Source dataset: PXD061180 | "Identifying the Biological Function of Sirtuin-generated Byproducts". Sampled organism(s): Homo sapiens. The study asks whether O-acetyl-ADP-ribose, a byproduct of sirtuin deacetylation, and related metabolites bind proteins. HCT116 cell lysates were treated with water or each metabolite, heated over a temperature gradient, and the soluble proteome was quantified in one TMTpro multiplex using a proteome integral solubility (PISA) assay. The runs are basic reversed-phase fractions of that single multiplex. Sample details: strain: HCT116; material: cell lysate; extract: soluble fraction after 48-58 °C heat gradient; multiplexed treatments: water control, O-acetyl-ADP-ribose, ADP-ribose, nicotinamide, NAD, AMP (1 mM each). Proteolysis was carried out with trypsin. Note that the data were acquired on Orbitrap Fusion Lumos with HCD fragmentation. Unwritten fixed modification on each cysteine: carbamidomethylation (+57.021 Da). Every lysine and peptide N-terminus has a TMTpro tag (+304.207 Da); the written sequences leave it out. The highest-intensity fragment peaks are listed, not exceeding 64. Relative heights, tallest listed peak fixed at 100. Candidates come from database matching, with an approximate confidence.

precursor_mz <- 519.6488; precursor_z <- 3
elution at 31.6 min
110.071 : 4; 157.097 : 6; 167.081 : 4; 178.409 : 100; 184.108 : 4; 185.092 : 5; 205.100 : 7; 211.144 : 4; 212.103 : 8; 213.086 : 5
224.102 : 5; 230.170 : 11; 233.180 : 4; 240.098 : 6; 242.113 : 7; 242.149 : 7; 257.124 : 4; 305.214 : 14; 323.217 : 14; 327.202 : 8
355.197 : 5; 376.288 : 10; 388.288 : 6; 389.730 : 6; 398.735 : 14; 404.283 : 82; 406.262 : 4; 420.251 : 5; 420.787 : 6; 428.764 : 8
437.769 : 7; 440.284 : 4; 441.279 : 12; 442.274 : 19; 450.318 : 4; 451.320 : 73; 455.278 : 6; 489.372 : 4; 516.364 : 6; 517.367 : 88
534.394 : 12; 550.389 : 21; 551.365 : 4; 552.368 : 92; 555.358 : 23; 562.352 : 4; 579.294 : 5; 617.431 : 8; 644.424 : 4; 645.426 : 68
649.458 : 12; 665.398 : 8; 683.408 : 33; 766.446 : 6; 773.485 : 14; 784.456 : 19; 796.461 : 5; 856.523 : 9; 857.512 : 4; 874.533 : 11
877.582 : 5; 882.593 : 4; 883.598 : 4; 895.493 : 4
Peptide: VLQQTMTK
Probability correct: 99%
Modifications: only the fixed ones | Calculated mass: 1555.9253 Da | Precursor error: -0.5 ppm | Intensity explained: 57% | Backbone bonds with an ion: 7 of 7 | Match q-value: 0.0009 | Protein match: Mitochondrial genome maintenance exonuclease 1 (MGME1, Q9BQP7) | Organism: Homo sapiens | Order not shown by the fragments: none
Annotation: 242.149 -> internal LQ | 257.124 -> internal QQ | 305.214 -> tag ion | 376.288 -> a1 | 404.283 -> b1 | 451.320 -> y1 | 489.372 -> a2 | 517.367 -> b2 | 552.368 -> y2 | 617.431 -> a3 | 645.426 -> b3 | 665.398 -> y3-H2O | 683.408 -> y3 | 766.446 -> y4-H2O | 773.485 -> b4 | 784.456 -> y4 | 856.523 -> b5-H2O | 857.512 -> b5-NH3 | 874.533 -> b5 | 895.493 -> y5-NH3